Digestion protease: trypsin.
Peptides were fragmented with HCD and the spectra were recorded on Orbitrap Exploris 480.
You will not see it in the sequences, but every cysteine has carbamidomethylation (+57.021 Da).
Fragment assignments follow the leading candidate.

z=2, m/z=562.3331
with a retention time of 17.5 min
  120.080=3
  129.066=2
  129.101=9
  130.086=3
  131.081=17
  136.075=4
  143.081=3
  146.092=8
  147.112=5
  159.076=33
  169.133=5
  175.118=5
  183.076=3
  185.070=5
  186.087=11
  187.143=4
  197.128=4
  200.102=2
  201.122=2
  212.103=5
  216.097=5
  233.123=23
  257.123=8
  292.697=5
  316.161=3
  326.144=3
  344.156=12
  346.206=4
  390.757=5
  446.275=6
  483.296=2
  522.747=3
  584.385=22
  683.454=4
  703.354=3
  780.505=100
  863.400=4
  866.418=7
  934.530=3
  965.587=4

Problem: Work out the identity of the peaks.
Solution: internal-AG 129.066; a2 131.081; b2 159.076; internal-PV-CO 169.133; y1 175.118; internal-GQ 186.087; internal-PV 197.128; b3 216.097; internal-AGQ 257.123; y5^2 292.697; a4 316.161; b4-H2O 326.144; b4 344.156; y7^2 390.757; y8-NH3^2 446.275; y9^2 483.296; y5 584.385; y6 683.454; y7 780.505; y9 965.587

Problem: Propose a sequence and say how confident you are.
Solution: SAGQPVPALKR (confident)

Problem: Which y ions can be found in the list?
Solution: y1, y5, y6, y7 and y9.

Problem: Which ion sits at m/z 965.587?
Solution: Peak at m/z 965.587, assigned y9: the last 9 residues (GQPVPALKR), charge 1+.